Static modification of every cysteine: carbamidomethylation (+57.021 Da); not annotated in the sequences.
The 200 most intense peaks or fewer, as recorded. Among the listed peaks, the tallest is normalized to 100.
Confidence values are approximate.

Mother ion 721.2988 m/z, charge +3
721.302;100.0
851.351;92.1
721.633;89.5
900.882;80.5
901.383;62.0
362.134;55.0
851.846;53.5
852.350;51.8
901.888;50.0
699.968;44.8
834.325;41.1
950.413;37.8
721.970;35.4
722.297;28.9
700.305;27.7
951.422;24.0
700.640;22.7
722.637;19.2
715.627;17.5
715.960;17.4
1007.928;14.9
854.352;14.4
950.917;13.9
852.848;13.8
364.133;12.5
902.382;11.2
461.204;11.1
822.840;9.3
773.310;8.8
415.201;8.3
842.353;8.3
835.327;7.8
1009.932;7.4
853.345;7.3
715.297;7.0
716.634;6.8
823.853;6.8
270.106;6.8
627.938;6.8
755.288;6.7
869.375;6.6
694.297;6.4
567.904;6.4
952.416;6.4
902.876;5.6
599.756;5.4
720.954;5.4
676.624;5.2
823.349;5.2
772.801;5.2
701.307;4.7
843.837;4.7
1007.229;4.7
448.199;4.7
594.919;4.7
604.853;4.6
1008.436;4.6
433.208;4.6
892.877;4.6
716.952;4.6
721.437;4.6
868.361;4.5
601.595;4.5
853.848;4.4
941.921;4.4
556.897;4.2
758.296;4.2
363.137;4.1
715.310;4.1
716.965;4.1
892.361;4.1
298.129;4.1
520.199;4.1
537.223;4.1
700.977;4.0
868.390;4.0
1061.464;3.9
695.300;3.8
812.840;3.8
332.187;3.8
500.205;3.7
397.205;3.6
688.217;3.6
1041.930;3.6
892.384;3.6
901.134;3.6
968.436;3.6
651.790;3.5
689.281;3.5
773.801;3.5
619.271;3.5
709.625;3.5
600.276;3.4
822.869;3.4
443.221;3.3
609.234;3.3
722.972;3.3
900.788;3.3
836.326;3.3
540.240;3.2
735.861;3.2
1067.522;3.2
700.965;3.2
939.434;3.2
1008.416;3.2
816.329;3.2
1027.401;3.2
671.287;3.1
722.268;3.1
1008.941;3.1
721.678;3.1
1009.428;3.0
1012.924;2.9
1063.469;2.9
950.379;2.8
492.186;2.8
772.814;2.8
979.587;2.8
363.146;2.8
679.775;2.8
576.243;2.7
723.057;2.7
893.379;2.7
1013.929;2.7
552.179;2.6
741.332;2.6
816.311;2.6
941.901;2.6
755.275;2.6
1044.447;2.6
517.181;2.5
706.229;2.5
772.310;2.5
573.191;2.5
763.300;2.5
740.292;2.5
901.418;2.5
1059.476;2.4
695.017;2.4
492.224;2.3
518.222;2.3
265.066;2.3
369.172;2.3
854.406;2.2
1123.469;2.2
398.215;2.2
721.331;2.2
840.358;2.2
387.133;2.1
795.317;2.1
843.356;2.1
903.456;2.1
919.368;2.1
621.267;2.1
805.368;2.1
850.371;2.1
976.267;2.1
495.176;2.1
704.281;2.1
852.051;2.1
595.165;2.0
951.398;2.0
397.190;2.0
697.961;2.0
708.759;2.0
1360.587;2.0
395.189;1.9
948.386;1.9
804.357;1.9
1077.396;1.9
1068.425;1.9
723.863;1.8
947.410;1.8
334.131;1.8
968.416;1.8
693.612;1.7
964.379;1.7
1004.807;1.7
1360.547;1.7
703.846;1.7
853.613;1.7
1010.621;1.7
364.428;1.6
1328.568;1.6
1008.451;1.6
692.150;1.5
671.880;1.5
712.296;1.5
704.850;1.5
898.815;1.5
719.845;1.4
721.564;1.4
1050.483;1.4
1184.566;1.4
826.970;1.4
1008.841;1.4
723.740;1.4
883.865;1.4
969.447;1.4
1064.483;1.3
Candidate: M(+15.99)DVVGTGQCHNIPCEEGDK - firm, 99%
Formula: C85H136N26O34S3; Precursor error: -5.9 ppm; Cleavages seen: 12 of 18; Protein: Gamma-interferon-inducible protein 16 (IFI16, Q16666); Taxon: Homo sapiens; Neutral mass: 2160.875 Da
Peaks accounted for: {"448.20": "y4", "834.33": "y7", "947.41": "y8", "1061.46": "y9", "599.76": "y10^2", "679.78": "y11^2", "772.31": "y13^2", "822.84": "y14^2", "851.35": "y15^2", "900.88": "y16^2", "950.41": "y17^2", "1007.93": "y18^2", "362.13": "b3", "461.20": "b4", "518.22": "b5", "619.27": "b6", "804.36": "b8", "964.38": "b9", "1328.57": "b12", "816.31": "y7-18", "763.30": "y13-18^2", "842.35": "y15-18^2", "892.36": "y16-17^2", "941.90": "y17-17^2", "397.21": "b4-64", "500.21": "b5-18", "433.21": "a4", "699.97": "prec-64^3", "715.30": "prec-18^3", "715.63": "prec-17^3", "721.30": "prec^3", "387.13": "int PCE", "573.19": "int PCEEG", "688.22": "int PCEEGD", "363.14": "b3 isotope", "700.31": "prec-64^3 isotope", "700.64": "prec-64^3 2nd isotope", "700.98": "prec-64^3 3rd isotope", "715.96": "prec-17^3 isotope", "772.81": "y13^2 isotope", "835.33": "y7 isotope", "836.33": "y7 2nd isotope", "851.85": "y15^2 isotope", "852.35": "y15^2 2nd isotope", "852.85": "y15^2 3rd isotope", "901.38": "y16^2 isotope", "901.89": "y16^2 2nd isotope", "902.38": "y16^2 3rd isotope", "950.92": "y17^2 isotope", "951.42": "y17^2 2nd isotope", "1008.44": "y18^2 isotope", "1008.94": "y18^2 2nd isotope"}

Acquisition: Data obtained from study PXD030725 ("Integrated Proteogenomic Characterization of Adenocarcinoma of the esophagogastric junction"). Source species: Homo sapiens. Recorded for this sample: material: esophagogastric junction tissue. The sample was digested using trypsin. Analysis was carried out on autoflex.